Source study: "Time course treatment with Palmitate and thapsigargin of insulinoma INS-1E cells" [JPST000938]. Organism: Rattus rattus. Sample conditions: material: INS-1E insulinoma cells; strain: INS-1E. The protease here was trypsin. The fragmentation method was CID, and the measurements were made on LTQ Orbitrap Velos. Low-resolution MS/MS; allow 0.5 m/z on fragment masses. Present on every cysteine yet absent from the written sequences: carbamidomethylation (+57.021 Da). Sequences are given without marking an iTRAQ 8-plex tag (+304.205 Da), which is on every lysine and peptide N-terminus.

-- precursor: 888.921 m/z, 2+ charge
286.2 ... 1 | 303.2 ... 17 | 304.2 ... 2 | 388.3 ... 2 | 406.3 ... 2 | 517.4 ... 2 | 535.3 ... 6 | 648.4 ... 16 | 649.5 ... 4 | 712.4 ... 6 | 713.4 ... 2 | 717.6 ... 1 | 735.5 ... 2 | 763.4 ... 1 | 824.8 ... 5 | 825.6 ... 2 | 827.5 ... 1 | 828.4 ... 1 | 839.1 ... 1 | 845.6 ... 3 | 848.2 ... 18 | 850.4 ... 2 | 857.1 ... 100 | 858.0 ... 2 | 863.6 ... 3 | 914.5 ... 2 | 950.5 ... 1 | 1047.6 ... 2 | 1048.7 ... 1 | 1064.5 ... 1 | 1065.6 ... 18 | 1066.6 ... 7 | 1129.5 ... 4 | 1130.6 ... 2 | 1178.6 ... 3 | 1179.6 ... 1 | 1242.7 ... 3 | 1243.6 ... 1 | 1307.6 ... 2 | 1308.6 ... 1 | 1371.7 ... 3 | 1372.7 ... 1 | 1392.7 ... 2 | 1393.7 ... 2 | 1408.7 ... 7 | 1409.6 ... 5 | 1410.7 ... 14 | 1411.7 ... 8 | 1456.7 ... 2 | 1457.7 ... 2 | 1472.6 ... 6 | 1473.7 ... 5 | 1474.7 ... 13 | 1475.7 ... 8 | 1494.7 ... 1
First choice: TELSQSDM[+15.9949]FDQR, 0.99
Mods: oxidation on M8 | Formula: C66[13C]7H117N20[15N]O28S | Calculated mass: 1775.8303 Da | Explained intensity: 38% | Protein match: Eukaryotic peptide chain release factor subunit 1 (Etf1, Q5U2Q7) | Precursor neutral mass: 1775.827 Da | Residues the ladder does not order: S4-Q5, M8-D10, Q11-R12
Matched peaks: y2 303.2, y5 712.4, y9 1129.5, y10 1242.7, y11 1371.7, b2 535.3, b3 648.4, b5 863.6, b6 950.5, b7 1065.6, b10 1474.7, b2-H2O 517.4, b5-H2O 845.6, b7-H2O 1047.6, b10-H2O 1456.7, b3 M+1 649.5, y5 M+1 713.4, b7-H2O M+1 1048.7, b7 M+1 1066.6, y9 M+1 1130.6, y10 M+1 1243.6, y11 M+1 1372.7, b10 M+1 1475.7